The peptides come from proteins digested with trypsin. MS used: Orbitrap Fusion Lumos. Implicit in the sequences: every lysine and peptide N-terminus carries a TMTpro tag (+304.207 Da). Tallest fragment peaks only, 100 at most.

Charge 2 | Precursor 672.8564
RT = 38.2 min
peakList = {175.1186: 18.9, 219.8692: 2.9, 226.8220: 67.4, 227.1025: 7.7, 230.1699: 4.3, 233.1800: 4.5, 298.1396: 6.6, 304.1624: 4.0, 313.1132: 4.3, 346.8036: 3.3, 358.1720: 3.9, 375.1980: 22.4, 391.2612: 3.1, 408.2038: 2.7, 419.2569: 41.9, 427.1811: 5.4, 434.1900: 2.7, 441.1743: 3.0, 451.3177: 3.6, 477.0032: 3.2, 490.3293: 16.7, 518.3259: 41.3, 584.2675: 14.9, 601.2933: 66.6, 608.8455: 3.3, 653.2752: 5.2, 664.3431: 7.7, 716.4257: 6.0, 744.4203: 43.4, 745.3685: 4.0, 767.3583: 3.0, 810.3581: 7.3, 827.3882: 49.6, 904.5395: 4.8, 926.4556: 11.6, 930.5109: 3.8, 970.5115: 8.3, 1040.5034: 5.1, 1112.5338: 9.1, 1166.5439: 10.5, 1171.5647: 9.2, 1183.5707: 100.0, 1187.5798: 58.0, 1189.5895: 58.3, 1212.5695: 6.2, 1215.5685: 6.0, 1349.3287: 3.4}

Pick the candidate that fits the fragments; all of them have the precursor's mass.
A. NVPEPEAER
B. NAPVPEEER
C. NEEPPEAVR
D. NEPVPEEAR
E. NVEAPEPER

The answer is NVPEPEAER, option A. Matches among the b and y ions: 10 for A, 4 for B, 3 for C, 7 for D and 6 for E.

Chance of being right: 99%
Fragment ions: {"175.1186": "y1", "227.1025": "internal-PE", "298.1396": "internal-PEA", "304.1624": "y2", "358.1720": "y3-NH3", "375.1980": "y3", "391.2612": "a1", "419.2569": "b1", "427.1811": "internal-EPEA", "490.3293": "a2", "518.3259": "b2", "584.2675": "y5-NH3", "601.2933": "y5", "653.2752": "internal-PEPEAE", "664.3431": "parent-NH3++", "716.4257": "a4", "744.4203": "b4", "810.3581": "y7-NH3", "827.3882": "y7", "926.4556": "y8", "970.5115": "b6"}